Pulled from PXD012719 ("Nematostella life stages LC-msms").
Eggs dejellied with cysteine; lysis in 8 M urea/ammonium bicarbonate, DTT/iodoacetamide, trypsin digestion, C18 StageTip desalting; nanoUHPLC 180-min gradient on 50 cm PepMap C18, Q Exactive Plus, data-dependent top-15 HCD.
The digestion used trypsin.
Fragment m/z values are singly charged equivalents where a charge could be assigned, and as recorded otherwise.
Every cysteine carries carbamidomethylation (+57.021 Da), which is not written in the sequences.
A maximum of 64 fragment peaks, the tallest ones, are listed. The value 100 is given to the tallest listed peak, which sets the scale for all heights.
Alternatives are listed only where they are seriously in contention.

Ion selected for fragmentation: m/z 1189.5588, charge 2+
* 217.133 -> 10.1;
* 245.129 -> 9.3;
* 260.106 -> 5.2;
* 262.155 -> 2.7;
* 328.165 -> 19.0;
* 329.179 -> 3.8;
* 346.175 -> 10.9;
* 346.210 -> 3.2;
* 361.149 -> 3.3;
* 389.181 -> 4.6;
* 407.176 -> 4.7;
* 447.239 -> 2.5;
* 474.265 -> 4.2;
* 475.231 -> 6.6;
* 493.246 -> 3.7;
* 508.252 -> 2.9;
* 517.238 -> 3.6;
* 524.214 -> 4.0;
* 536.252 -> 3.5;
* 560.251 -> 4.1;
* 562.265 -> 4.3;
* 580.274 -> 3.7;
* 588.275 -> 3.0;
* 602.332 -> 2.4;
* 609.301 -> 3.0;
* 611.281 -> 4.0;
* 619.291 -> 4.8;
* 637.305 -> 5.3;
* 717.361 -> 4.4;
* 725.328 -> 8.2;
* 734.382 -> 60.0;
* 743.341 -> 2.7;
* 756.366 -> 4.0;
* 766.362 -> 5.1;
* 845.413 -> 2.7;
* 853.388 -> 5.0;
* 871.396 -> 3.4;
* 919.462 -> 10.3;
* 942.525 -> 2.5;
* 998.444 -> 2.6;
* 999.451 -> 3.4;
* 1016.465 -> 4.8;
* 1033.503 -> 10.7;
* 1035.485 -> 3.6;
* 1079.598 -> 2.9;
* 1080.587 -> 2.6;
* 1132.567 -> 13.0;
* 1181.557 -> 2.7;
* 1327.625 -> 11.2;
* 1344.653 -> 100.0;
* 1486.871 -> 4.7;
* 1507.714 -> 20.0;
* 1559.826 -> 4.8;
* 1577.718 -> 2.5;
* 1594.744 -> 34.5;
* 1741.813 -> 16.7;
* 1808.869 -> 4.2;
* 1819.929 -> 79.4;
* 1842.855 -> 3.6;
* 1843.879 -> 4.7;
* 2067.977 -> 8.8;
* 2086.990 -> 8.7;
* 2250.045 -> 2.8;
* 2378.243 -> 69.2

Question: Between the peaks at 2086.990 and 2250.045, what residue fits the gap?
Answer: The match is tyrosine (Y): gap 163.055, residue mass 163.063.

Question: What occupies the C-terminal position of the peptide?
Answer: Lysine, i.e. K.

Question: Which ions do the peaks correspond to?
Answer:
y3 +QAK	346.21
y4 +Q	474.27
y6 +PY	734.38
y8 +GQ	919.46
y9 +N	1033.50
y10 +V	1132.57
y12 +PD	1344.65
y13 +Y	1507.71
y14 +S	1594.74
y16 +TF	1842.86
y18 +PF	2086.99
y19 +Y	2250.05
b4	389.18
b5 +F	536.25
b8 +TFS	871.40
y3-NH3	329.18
y6-NH3	717.36
y7-NH3	845.41
y14-NH3	1577.72
y18-NH3^2	1035.49
b6-H2O	619.29
b8-H2O	853.39
a5	508.25
int PF-CO	217.13
int PF	245.13
int PFT-H2O	328.17
int PFT	346.18
int PFTF	493.25
int QPYQ	517.24
int PFTFS	580.27
int PYQQA	588.28
int PDVNGQ	611.28
int PFTFSY	743.34

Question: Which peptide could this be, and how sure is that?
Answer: AGYPFTFSYPDVNGQPYQQAK [0.99]